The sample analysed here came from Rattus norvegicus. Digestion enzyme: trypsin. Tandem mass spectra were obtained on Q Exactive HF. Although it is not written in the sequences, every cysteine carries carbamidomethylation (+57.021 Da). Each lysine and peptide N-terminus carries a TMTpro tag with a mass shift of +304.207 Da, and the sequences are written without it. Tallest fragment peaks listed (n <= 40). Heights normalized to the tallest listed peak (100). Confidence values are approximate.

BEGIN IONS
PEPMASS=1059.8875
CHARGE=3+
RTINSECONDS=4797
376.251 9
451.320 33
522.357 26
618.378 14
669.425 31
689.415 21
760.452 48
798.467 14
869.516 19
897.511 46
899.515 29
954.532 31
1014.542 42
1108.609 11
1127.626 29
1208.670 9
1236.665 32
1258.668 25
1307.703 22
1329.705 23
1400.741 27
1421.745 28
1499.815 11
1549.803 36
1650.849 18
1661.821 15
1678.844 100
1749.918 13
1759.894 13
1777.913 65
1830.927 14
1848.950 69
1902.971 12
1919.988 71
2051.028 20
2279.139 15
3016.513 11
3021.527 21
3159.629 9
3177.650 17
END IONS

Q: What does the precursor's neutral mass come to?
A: 3176.641 Da, the result of (m/z minus 1.00728) times 3.

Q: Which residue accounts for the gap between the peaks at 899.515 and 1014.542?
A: Taking the difference yields 115.027, in agreement with aspartate (D), residue mass 115.027.

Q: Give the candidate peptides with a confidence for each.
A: ALEAAHGPGQANQEVAAMIDTEFAK
Match confidence: confident

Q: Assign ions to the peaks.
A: 376.251: b1; 451.320: y1; 522.357: y2; 618.378: b3; 669.425: y3; 689.415: b4; 760.452: b5; 798.467: y4; 869.516: a6; 897.511: b6; 899.515: y5; 954.532: b7; 1014.542: y6; 1108.609: b9; 1127.626: y7; 1208.670: a10; 1236.665: b10; 1258.668: y8; 1307.703: b11; 1329.705: y9; 1400.741: y10; 1421.745: b12; 1499.815: y11; 1549.803: b13; 1650.849: a14; 1661.821: b14-NH3; 1678.844: b14; 1749.918: a15; 1759.894: b15-H2O; 1777.913: b15; 1830.927: b16-H2O; 1848.950: b16; 1902.971: b17-NH3; 1919.988: b17; 2051.028: b18; 2279.139: b20; 3177.650: prec

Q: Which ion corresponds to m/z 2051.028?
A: Assignment for m/z 2051.028: b18, i.e. the first 18 residues (ALEAAHGPGQANQEVAAM), charge 1+.

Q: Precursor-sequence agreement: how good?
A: The m/z should be 1059.8880 in theory, so the error is -0.5 ppm.